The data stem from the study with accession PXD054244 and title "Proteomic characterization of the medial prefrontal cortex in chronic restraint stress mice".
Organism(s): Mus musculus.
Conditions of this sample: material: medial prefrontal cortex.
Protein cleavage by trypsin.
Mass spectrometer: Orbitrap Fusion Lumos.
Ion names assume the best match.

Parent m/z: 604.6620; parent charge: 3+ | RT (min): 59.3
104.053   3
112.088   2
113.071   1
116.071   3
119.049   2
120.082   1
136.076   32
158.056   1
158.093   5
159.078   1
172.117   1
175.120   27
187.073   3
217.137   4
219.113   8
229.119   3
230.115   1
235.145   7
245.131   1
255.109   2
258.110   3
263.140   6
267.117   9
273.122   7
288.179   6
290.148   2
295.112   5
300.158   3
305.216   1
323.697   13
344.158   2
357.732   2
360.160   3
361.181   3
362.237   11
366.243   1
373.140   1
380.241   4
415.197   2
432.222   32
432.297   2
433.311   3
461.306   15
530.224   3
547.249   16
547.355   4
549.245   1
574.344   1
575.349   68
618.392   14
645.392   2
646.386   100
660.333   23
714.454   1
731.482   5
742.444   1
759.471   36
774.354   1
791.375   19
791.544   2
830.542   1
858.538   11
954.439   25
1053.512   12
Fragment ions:
  175.120 y1
  290.148 y2
  361.181 y3
  432.222 y4
  547.249 y5
  660.333 y6
  791.375 y7
  954.439 y8
  1053.512 y9
  362.237 b1
  461.306 b2
  575.349 b3
  646.386 b4
  759.471 b5
  858.538 b6
  158.093 y1-NH3
  273.122 y2-NH3
  344.158 y3-NH3
  415.197 y4-NH3
  530.224 y5-NH3
  774.354 y7-NH3
  742.444 b5-NH3
  433.311 a2
  547.355 a3
  618.392 a4
  830.542 a6
  159.078 internal DA-CO
  187.073 internal DA
  217.137 internal MI-CO
  229.119 internal ID
  235.145 internal VY-CO
  245.131 internal MI
  258.110 internal DAA
  263.140 internal VY
  267.117 internal YM-CO
  295.112 internal YM
  300.158 internal IDA
  360.160 internal MID
  373.140 internal DAAD
  104.053 M immonium
  112.088 R-NH3 immonium
  136.076 Y immonium
  305.216 cleaved tag
Ranked matches:
  (+304.21)-GVNAIVYMIDAADR | firm, 99%
Elemental formula: C73[13C]7H131N19[15N]2O24S; Monoisotopic mass: 1810.9572 Da; Mass error: +3.8 ppm; Explained intensity: 90%; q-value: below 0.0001; Protein: ADP-ribosylation factor-like protein 8B (Arl8b, Q9CQW2); Species: Mus musculus; Precursor neutral mass: 1810.964 Da